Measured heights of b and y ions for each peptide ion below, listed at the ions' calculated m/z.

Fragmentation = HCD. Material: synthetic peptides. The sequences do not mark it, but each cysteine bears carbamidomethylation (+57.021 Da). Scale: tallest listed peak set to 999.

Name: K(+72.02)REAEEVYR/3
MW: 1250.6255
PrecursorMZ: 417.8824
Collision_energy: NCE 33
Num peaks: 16
175.119 777 y1
179.116 39 b2(2+)
219.129 28 y3(2+)
243.637 147 b3(2+)
279.156 124 b4(2+)
338.182 999 y2
343.677 53 b5(2+)
357.224 233 b2
437.251 751 y3
486.267 589 b3
526.262 37 y8(2+)
557.304 697 b4
566.293 601 y4
686.347 457 b5
695.336 147 y5
815.389 296 b6

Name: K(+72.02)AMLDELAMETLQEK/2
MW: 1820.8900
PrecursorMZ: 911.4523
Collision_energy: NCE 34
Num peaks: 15
147.113 484 y1
272.160 998 b2
276.155 180 y2
403.201 999 b3
404.214 152 y3
618.346 270 y5
747.388 217 y6
878.429 155 y7
949.466 533 y8
1062.550 187 y9
1191.593 168 y10
1306.620 338 y11
1419.704 300 y12
1550.744 273 y13
1621.781 161 y14

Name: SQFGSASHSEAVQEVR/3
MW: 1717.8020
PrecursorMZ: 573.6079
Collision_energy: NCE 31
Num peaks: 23
175.119 508 y1
216.098 999 b2
266.148 62 y4(2+)
274.187 209 y2
363.166 132 b3
403.230 158 y3
527.767 314 y9(2+)
531.289 30 y4
571.283 57 y10(2+)
606.802 50 y11(2+)
630.357 60 y5
650.318 294 y12(2+)
665.289 72 b7
678.829 397 y13(2+)
701.394 102 y6
752.363 853 y14(2+)
772.852 11 b15(2+)
816.392 66 y15(2+)
830.437 180 y7
917.469 509 y8
1054.528 33 y9
1141.560 77 y10
1356.650 21 y13

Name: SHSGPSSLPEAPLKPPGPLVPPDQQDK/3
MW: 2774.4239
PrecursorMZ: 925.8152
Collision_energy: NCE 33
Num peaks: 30
147.113 155 y1
225.098 398 b2
262.140 79 y2
312.130 148 b3
369.152 51 b4
518.257 85 y4
640.269 72 b7
694.364 922 y13(2+)
694.862 485 b14(2+)
730.337 75 y6
743.388 69 b15(2+)
753.353 275 b8
827.389 999 y7
925.494 592 b19(2+)
926.458 146 y8
975.028 137 b20(2+)
979.448 60 b10
1012.047 94 y19(2+)
1050.485 273 b11
1136.595 74 y10
1193.616 130 y11
1193.624 130 b24(2+)
1204.147 56 y23(2+)
1232.658 125 y24(2+)
1260.622 136 b13
1276.174 77 y25(2+)
1290.669 135 y12
1387.722 432 y13
1388.717 233 b14
1725.953 52 y16

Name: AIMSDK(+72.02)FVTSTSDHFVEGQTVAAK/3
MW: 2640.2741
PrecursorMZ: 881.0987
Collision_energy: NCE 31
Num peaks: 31
145.097 34 y3(2+)
147.113 361 y1
185.128 999 b2
218.150 259 y2
289.187 436 y3
316.169 35 b3
388.255 103 y4
593.814 48 y11(2+)
617.362 79 y6
651.328 13 y12(2+)
674.383 161 y7
718.344 260 b6
745.368 105 y14(2+)
788.884 280 y15(2+)
796.867 54 b14(2+)
803.426 126 y8
839.408 460 y16(2+)
888.942 212 y17(2+)
902.494 78 y9
962.476 439 y18(2+)
1049.563 168 y10
1062.534 389 y19(2+)
1065.529 81 b9
1076.996 57 b19(2+)
1120.047 101 y20(2+)
1152.561 28 b10
1163.563 211 y21(2+)
1186.621 131 y11
1229.084 418 y22(2+)
1576.760 103 y15
1776.876 51 y17

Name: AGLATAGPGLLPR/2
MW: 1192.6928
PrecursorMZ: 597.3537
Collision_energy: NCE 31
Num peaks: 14
129.066 150 b2
175.119 999 y1
242.150 332 b3
272.172 343 y2
313.187 277 b4
441.264 97 y9(2+)
533.324 18 y11(2+)
555.361 214 y5
639.346 77 b8
652.414 129 y6
709.436 296 y7
780.473 199 y8
881.520 328 y9
952.557 185 y10

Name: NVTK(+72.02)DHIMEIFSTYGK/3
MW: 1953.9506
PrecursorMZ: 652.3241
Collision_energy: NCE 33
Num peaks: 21
147.113 579 y1
204.134 462 y2
214.119 328 b2
258.145 62 b4(2+)
315.166 67 b3
367.198 379 y3
468.245 194 y4
555.277 350 y5
663.332 95 y11(2+)
702.346 614 y6
720.845 79 y12(2+)
767.368 89 b6
815.430 205 y7
820.903 168 y13(2+)
871.427 999 y14(2+)
880.452 133 b7
920.961 87 y15(2+)
944.472 194 y8
1075.513 408 y9
1188.597 250 y10
1440.683 98 y12

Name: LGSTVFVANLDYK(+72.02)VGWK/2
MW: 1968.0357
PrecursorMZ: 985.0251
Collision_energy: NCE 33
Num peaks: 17
147.113 281 y1
171.113 215 b2
258.145 140 b3
333.192 139 y2
359.193 124 b4
390.214 679 y3
458.261 165 b5
489.282 693 y4
689.398 497 y5
852.461 526 y6
967.488 531 y7
1080.572 279 y8
1194.615 482 y9
1265.652 999 y10
1364.721 464 y11
1511.789 667 y12
1610.858 95 y13

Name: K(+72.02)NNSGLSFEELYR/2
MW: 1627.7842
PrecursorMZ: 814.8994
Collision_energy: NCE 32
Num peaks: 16
175.119 948 y1
315.166 631 b2
338.182 204 y2
387.193 30 b7(2+)
429.209 377 b3
451.266 253 y3
580.309 64 y4
709.352 79 y5
727.844 41 b12(2+)
856.420 97 y6
943.452 999 y7
1056.536 321 y8
1113.557 278 y9
1200.589 175 y10
1314.632 207 y11
1428.675 15 y12